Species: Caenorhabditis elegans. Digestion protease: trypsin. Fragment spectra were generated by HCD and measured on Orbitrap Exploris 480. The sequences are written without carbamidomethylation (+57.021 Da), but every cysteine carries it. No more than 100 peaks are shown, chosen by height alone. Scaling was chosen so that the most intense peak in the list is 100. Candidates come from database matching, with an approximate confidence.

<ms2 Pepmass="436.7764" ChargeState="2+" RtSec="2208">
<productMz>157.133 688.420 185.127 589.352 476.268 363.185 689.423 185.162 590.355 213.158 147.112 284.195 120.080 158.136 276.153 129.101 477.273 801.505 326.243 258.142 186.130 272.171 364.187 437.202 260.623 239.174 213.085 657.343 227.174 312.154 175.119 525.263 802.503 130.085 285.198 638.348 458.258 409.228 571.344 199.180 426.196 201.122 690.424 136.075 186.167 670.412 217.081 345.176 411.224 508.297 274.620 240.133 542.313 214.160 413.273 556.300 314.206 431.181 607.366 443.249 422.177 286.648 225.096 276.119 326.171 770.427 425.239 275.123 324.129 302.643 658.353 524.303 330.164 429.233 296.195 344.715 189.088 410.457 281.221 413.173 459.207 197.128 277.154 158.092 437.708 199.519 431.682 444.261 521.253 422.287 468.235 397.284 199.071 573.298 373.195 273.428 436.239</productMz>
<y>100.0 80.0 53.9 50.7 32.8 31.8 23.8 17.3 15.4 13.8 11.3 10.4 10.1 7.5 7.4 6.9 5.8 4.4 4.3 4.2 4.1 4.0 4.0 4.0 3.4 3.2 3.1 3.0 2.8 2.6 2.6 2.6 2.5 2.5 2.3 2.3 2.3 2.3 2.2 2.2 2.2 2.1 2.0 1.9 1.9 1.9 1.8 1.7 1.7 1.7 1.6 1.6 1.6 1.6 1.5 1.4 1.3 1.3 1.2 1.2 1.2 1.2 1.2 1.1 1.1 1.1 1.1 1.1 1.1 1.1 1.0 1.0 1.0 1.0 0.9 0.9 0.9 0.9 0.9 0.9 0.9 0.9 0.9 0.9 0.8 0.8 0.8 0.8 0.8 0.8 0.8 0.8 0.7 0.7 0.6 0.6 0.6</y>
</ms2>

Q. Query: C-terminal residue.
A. Lysine, symbol K.

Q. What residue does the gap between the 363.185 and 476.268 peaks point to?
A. gap=113.083; residue=leucine or isoleucine (L/I); residue mass=113.084

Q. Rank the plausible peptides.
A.
#1 ALVLLSEK (near certain, 99%)

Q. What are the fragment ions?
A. 147.112 (y1), 276.153 (y2), 363.185 (y3), 476.268 (y4), 589.352 (y5), 688.420 (y6), 344.715 (y6^2), 801.505 (y7), 185.127 (b2), 284.195 (b3), 129.101 (y1-H2O), 130.085 (y1-NH3), 258.142 (y2-H2O), 345.176 (y3-H2O), 458.258 (y4-H2O), 571.344 (y5-H2O), 670.412 (y6-H2O), 157.133 (a2), 185.162 (int LV-CO), 199.071 (int SE-H2O), 199.180 (int LL-CO), 201.122 (int LS), 213.158 (int LV), 217.081 (int SE), 227.174 (int LL), 296.195 (int LLS-H2O), 312.154 (int LSE-H2O), 314.206 (int LLS), 326.243 (int LVL), 330.164 (int LSE), 413.273 (int VLLS), 443.249 (int LLSE), 158.136 (a2 iso1), 186.130 (b2 iso1), 186.167 (int LV-CO iso1), 214.160 (int LV iso1), 277.154 (y2 iso1), 285.198 (b3 iso1), 364.187 (y3 iso1), 477.273 (y4 iso1), 590.355 (y5 iso1), 689.423 (y6 iso1), 690.424 (y6 iso2), 802.503 (y7 iso1)

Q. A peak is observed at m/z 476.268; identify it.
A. m/z: 476.268 | Ion: y4 | Description: the last 4 residues (LSEK), charge 1+